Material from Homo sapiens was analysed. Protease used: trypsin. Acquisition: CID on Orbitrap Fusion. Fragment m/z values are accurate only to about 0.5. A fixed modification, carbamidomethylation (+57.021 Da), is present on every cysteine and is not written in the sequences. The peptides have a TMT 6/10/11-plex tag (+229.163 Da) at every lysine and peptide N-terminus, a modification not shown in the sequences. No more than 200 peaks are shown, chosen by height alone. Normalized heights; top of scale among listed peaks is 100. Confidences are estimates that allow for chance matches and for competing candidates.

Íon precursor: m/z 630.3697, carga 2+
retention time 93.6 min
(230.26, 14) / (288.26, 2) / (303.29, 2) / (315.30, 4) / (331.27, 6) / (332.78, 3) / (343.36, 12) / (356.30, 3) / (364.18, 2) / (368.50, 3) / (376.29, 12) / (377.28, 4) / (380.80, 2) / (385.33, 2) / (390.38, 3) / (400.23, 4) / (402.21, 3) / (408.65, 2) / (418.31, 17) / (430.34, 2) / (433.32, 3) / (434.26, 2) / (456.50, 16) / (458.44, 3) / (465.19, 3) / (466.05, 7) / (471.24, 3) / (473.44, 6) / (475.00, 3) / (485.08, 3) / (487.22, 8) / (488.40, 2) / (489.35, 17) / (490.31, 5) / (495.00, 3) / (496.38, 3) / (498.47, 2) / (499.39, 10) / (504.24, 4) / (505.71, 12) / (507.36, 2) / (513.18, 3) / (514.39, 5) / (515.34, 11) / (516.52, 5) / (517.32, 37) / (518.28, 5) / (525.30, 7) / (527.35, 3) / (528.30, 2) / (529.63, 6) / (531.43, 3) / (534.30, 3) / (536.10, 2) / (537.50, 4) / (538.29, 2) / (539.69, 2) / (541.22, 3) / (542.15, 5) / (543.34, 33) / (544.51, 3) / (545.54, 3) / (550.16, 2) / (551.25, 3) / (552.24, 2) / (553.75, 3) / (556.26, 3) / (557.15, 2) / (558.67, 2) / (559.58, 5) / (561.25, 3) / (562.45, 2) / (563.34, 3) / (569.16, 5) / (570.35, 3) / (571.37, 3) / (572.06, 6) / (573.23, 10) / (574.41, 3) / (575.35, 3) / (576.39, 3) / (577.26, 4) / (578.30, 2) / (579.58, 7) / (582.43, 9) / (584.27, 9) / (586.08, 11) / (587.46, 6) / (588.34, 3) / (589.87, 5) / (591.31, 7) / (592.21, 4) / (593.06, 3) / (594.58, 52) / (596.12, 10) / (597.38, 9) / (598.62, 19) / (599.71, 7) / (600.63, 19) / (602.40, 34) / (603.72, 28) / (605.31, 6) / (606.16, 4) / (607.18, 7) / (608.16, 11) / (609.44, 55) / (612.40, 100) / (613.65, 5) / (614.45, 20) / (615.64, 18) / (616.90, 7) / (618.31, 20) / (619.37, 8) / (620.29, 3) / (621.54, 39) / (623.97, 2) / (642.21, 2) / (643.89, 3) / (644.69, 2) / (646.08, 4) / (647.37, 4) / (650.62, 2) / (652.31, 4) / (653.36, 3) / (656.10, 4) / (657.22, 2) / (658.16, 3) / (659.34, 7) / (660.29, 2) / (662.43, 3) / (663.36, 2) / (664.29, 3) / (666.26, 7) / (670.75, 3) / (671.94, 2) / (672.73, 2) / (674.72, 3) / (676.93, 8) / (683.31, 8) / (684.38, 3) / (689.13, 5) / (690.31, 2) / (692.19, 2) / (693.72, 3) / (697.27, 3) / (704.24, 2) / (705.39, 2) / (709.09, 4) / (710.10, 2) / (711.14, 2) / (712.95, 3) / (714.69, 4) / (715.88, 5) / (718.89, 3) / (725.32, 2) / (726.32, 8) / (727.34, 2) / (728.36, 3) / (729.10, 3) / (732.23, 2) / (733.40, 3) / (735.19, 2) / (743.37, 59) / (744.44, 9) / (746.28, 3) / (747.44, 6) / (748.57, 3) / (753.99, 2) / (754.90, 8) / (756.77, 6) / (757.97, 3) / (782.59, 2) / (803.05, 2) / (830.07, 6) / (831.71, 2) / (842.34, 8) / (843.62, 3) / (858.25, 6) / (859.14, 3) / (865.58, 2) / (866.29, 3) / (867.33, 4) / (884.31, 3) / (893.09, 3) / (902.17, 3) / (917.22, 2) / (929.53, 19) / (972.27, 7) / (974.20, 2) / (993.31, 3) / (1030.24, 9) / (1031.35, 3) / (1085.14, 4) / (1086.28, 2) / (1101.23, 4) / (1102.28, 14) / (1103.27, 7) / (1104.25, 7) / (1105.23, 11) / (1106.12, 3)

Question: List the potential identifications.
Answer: {"TSVPPFNLR": "firm, 99%"}

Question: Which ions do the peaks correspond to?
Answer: y2 = 288.26; y3 = 402.21; y6 = 743.37; y8 = 929.53; b1 = 331.27; b2 = 418.31; b3 = 517.32; b4 = 614.45; b3-H2O = 499.39; a3 = 489.35; parent-H2O++ = 621.54; b3 isotope = 518.28; y6 isotope = 744.44

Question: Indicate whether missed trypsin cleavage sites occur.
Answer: None present.

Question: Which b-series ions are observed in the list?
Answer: b1, b2, b3 and b4.